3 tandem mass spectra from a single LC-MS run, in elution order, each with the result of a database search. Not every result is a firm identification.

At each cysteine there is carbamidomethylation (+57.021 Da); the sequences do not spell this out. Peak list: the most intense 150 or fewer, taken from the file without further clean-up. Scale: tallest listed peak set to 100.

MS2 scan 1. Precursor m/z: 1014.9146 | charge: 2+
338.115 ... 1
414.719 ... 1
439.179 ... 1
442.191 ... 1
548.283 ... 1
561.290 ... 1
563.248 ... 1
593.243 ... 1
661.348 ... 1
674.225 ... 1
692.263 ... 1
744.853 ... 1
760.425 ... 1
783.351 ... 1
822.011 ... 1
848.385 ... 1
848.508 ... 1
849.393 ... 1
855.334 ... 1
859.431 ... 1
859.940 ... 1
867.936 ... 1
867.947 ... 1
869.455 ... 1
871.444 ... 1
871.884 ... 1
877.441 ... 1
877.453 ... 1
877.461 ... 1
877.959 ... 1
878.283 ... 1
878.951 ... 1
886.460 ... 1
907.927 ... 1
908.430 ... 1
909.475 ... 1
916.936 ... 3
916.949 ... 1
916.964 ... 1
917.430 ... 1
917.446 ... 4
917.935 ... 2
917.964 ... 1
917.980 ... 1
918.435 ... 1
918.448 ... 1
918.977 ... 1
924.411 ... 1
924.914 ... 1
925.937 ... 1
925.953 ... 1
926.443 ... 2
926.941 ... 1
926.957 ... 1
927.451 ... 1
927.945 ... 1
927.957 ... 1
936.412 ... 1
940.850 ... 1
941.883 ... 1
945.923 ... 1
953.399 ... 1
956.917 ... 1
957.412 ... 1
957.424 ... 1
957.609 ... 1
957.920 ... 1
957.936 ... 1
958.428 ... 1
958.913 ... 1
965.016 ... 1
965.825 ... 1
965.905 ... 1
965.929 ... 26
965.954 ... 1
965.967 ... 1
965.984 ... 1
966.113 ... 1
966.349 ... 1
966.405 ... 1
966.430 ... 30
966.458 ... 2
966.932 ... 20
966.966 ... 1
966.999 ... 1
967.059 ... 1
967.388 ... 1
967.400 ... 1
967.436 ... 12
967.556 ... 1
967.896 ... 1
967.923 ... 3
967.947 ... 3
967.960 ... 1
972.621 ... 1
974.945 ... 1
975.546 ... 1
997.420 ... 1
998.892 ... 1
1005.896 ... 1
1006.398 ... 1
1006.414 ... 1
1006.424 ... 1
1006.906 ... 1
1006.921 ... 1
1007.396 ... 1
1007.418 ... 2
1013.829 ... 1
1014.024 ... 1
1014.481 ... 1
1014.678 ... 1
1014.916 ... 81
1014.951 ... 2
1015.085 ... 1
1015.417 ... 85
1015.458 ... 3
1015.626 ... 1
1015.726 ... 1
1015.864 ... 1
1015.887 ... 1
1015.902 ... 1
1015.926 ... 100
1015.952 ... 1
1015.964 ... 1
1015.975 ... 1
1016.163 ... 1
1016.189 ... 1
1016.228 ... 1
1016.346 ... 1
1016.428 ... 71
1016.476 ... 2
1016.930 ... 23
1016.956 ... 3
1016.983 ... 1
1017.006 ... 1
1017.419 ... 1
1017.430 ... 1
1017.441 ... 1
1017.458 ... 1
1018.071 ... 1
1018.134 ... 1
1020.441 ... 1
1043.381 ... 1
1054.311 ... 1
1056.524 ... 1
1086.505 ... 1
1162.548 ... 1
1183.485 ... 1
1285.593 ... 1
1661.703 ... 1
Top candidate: T[+79.9663]RS[+79.9663]RS[+79.9663]PESQVIGENTK
Confidence: uncertain, 50%
Runners-up: TRS[+79.9663]RS[+79.9663]PES[+79.9663]QVIGENTK (outside chance, 5%); T[+79.9663]RSRS[+79.9663]PES[+79.9663]QVIGENTK (outside chance, 5%)
Ions assigned (best match): 442.191 is internal PESQ, 563.248 is b4-H3PO4, 661.348 is y6, 760.425 is y7, 871.444 is y8-NH3, 924.411 is y15(2+), 924.914 is y15(2+) isotope, 965.929 is precursor-H3PO4(2+), 1005.896 is precursor-H2O(2+), 1006.398 is precursor-H2O(2+) isotope, 1006.414 is precursor-NH3(2+), 1006.906 is precursor-H2O(2+) 2nd isotope, 1014.916 is precursor(2+), 1015.417 is precursor(2+) isotope, 1043.381 is b8-H3PO4, 1054.311 is b7

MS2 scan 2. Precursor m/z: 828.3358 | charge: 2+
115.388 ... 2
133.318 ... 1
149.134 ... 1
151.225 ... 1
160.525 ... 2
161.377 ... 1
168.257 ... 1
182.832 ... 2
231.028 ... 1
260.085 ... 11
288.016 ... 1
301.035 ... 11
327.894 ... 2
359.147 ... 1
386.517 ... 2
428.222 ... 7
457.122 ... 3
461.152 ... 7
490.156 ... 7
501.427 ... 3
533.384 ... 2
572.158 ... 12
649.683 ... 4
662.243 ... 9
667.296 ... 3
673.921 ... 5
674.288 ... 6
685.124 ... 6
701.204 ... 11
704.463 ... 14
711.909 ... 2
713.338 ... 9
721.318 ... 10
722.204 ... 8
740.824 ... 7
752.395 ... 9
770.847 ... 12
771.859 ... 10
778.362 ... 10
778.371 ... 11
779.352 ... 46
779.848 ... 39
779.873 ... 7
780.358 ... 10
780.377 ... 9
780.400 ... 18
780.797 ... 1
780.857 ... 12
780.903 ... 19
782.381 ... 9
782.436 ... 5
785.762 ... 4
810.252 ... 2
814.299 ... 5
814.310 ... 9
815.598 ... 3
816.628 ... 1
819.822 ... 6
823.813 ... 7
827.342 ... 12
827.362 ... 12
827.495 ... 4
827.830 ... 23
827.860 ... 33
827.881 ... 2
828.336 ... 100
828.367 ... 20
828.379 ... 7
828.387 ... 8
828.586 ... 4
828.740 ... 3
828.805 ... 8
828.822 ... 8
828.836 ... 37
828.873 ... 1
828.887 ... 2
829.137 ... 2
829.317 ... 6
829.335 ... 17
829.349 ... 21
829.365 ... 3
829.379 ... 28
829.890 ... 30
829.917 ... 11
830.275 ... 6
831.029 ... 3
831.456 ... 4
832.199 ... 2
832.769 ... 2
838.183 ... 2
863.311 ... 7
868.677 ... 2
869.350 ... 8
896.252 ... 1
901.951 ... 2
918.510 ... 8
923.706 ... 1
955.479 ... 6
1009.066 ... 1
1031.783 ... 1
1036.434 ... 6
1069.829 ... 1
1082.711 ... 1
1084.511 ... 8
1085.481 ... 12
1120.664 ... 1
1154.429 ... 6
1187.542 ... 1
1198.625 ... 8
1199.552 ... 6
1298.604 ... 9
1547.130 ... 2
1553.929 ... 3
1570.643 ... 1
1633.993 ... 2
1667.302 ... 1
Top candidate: unidentified

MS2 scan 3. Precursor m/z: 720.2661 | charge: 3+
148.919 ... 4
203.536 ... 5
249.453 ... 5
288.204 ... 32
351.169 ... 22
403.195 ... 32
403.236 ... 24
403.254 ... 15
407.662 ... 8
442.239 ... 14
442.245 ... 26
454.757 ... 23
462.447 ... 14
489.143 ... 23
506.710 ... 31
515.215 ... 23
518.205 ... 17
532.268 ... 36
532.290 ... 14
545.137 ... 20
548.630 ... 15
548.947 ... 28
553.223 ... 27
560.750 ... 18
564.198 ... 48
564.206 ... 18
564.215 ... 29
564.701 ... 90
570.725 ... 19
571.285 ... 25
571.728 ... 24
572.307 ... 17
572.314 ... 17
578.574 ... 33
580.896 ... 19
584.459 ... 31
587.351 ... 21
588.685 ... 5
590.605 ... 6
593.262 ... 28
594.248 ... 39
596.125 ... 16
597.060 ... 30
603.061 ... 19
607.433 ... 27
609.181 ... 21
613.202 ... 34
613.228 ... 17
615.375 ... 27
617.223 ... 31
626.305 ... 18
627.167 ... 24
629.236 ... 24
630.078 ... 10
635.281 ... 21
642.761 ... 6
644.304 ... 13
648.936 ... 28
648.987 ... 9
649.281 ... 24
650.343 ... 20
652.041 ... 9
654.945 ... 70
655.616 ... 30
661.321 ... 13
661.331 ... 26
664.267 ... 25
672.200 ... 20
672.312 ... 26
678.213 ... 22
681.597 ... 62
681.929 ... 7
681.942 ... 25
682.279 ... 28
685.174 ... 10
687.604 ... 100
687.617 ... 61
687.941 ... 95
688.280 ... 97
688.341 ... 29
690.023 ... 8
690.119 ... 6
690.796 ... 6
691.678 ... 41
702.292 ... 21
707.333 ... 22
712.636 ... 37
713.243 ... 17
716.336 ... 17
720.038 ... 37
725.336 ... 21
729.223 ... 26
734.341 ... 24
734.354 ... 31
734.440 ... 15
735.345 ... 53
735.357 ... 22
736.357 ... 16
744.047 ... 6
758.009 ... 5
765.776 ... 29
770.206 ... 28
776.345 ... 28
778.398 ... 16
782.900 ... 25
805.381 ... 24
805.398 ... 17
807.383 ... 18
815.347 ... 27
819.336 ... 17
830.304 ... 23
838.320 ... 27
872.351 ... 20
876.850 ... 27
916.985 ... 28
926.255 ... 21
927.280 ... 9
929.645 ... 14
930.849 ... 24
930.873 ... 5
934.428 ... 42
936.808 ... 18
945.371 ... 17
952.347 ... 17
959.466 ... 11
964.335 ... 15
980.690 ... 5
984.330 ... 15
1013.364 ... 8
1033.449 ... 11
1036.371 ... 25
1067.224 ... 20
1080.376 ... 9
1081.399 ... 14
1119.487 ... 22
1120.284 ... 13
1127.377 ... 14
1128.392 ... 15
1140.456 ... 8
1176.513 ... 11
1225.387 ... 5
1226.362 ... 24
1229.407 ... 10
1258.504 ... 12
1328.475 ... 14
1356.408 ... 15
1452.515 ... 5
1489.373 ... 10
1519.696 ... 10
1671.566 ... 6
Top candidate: unassigned

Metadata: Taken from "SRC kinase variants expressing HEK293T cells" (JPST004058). The sample was taken from Homo sapiens. Recorded for this sample: strain: HEK293T; material: cell lysate; extract: TiO2 phosphopeptide enrichment. The digest was prepared with trypsin.